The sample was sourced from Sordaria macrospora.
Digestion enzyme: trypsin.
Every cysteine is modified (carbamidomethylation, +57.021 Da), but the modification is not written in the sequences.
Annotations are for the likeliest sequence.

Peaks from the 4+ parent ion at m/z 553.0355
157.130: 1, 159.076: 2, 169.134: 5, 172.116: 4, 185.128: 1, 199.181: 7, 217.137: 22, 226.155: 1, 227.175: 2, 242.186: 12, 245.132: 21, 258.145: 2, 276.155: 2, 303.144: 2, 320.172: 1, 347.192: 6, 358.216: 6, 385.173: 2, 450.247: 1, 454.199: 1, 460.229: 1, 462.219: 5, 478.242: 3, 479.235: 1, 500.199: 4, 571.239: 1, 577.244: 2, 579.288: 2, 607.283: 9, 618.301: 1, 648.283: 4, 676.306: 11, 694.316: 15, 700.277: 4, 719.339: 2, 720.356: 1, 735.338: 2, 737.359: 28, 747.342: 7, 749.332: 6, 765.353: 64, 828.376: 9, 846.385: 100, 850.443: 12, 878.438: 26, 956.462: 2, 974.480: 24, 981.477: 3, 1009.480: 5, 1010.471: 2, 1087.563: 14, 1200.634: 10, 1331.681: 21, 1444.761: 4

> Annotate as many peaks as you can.
y2 +EK 276.155 | y3 +A 347.192 | y4 +D 462.219 | y5 +D 577.244 | y6 +A 648.283 | y7 +T 749.332 | y8 +P 846.385 | y9 +K 974.480 | y10 +I 1087.563 | y12 +MI 1331.681 | y13 +L 1444.761 | b2 +YR 320.172 | b4 +GT 478.242 | b5 +E 607.283 | b6 +S 694.316 | b7 +A 765.353 | b8 +L 878.438 | b9 +M 1009.480 | y2-H2O 258.145 | y8-H2O 828.376 | y9-H2O 956.462 | b2-NH3 303.144 | b4-H2O 460.229 | b6-H2O 676.306 | b7-H2O 747.342 | a4 450.247 | a5 579.288 | a7 737.359 | a8 850.443 | a9 981.477 | int. GT 159.076 | int. AL 185.128 | int. II-CO 199.181 | int. LM-CO 217.137 | int. KP 226.155 | int. II 227.175 | int. IK 242.186 | int. LM 245.132 | int. LMI 358.216 | int. PTAD 385.173 | int. PTADD 500.199 | int. PTADDA 571.239

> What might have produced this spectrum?
1. YRGTESALMIIKPTADDAEK (0.99)

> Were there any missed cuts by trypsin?
missed=1; after R2.

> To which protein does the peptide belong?
5-oxoprolinase (SMACR_03136, A0A8S8ZXX1), residues 610 to 629.

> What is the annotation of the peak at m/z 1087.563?
That peak, m/z 1087.563, is y10: the last 10 residues (IKPTADDAEK), charge 1+.

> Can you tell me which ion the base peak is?
Ion y8 is the peak at m/z 846.385: the last 8 residues (PTADDAEK), charge 1+.